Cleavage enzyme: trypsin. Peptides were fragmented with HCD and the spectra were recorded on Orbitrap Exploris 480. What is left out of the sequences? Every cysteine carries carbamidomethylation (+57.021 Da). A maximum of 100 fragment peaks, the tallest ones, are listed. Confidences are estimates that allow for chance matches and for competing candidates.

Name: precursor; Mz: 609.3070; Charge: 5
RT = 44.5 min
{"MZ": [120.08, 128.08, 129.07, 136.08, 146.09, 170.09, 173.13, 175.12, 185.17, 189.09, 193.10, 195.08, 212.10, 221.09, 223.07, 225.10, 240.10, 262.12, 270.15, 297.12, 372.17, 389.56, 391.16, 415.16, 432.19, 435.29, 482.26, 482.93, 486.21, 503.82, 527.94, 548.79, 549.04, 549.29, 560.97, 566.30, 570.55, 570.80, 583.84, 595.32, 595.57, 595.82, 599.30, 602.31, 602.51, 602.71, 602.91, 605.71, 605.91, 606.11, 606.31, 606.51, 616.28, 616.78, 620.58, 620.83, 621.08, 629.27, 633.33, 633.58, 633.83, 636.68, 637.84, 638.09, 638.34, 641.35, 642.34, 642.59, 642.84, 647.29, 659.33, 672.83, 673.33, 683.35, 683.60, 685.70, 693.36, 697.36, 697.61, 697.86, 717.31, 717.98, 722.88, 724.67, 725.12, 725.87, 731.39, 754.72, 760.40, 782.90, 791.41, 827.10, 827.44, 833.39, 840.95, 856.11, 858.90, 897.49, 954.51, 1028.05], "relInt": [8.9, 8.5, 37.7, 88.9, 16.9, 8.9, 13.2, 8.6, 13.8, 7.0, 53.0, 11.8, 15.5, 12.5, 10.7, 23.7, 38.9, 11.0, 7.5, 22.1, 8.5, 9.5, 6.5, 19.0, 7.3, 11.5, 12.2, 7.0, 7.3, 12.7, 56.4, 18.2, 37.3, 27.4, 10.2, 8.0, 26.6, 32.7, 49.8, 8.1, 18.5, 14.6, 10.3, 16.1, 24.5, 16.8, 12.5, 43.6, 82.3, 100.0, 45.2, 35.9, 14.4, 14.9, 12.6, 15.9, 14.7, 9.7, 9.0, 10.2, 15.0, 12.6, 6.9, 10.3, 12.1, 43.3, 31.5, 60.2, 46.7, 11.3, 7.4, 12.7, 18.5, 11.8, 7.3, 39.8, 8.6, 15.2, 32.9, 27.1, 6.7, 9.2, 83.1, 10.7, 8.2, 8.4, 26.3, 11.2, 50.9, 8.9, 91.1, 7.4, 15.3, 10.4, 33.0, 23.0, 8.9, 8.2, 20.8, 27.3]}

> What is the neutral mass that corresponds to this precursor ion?
3041.499 Da, which is the difference m/z − 1.00728 multiplied by 5.

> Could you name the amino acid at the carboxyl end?
The residue is arginine (R).

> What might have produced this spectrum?
- QQGYSTVSHFNIVHYDCHLAAVRLAR (99%)

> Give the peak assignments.
120.08: imm(F); 136.08: imm(Y); 175.12: y1; 189.09: internal-ST; 193.10: internal-GY-CO; 221.09: internal-GY; 225.10: internal-SH; 240.10: b2-NH3; 262.12: internal-FN; 297.12: b3-NH3; 372.17: internal-SHF; 389.56: y10 3+; 435.29: y8 2+; 482.26: y12 3+; 486.21: b9-NH3 2+; 503.82: y9 2+; 527.94: y13 3+; 560.97: y14 3+; 583.84: y10 2+; 605.71: parent-H2O 5+; 605.91: parent-NH3 5+; 606.11: parent-NH3 5+ M+1; 606.31: parent-NH3 5+ M+2; 606.51: parent-NH3 5+ M+3; 616.28: b11-H2O 2+; 616.78: b11-H2O 2+ M+1; 636.68: y16 3+; 641.35: y11 2+; 647.29: b6-H2O; 672.83: b12-H2O 2+; 673.33: b12-H2O 2+ M+1; 685.70: y17 3+; 722.88: y12 2+; 731.39: y18 3+; 760.40: y19 3+; 782.90: y13-NH3 2+; 791.41: y13 2+; 827.10: y21 3+; 827.44: y21 3+ M+1; 833.39: b8-H2O; 840.95: y14 2+; 856.11: y22 3+; 897.49: y15 2+; 954.51: y16 2+; 1028.05: y17 2+